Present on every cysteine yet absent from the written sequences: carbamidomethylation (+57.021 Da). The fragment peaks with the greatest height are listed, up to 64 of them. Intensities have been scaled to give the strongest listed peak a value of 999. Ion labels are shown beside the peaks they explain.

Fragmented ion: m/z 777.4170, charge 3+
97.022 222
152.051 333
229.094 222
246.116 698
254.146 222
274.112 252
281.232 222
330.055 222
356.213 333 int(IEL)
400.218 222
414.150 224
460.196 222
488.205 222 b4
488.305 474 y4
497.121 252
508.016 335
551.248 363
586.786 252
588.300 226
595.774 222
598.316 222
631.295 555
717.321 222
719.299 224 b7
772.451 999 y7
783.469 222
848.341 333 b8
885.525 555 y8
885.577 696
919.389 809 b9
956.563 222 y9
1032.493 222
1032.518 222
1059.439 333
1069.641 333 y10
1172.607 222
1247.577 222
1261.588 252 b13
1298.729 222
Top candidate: CIVDSSGEALSAALAIGNIELVK
P(correct): 0.90
Formula: C100H172N26O35S
Calculated mass: 2329.2199 Da
Precursor error: +4.0 ppm
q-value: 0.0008
Taxon: Escherichia coli
Stretches of unproven order: C1-D4, S5-G7, L10-A13, G17-I19, E20-K23

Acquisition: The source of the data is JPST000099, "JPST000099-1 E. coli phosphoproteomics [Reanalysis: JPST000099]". The sample under study is from Escherichia coli. Sample conditions: extract: phosphopeptide enrichment. Proteolytic enzyme: trypsin. Instrument = TripleTOF 5600.